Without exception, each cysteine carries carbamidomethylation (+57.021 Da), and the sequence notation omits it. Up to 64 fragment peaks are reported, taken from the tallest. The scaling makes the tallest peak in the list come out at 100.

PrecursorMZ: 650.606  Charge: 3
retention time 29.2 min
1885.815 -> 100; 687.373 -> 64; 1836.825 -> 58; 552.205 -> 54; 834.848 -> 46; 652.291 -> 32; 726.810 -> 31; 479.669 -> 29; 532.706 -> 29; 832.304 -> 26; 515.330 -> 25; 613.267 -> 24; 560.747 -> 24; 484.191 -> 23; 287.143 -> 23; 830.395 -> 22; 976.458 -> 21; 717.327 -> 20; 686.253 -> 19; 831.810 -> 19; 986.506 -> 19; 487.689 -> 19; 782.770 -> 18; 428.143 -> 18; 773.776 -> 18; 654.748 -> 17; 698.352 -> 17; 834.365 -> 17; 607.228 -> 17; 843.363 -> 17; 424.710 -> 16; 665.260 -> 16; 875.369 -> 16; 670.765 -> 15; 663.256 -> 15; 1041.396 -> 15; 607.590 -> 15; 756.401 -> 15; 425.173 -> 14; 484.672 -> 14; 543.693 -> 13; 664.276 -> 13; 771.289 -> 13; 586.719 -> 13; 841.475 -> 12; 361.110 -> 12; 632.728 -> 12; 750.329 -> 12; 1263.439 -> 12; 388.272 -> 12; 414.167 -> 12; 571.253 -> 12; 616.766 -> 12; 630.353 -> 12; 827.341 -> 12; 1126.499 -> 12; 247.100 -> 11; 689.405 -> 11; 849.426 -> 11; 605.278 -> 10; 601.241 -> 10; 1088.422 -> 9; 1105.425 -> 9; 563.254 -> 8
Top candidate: AEDHPNYM(+15.99)ECGDQVLR
Certainty: 0.99
Monoisotopic mass: 1948.8044 Da | Matched intensity: 27% | Cleavages seen: 9 of 15 | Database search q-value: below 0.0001 | Neutral mass: 1948.796 Da | Residues whose order the peaks leave open: A1-E2, D3-N6, Q13-V14, L15-R16
Peak identities: 414.167 is b7(2+), 487.689 is b8(2+), 515.330 is y4, 543.693 is b9-NH3(2+), 552.205 is b9(2+), 630.353 is y5, 664.276 is b6, 687.373 is y6, 773.776 is b13-NH3(2+), 827.341 is b7, 830.395 is y7-NH3, 831.810 is b14(2+), 843.363 is y14-CH4SO(2+), 875.369 is y14(2+), 976.458 is y8, 1263.439 is b10

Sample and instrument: Organism of origin: Flavobacterium johnsoniae. Recorded for this sample: medium: CYE medium. The proteins underwent trypsin digestion. Data were collected on timsTOF Pro.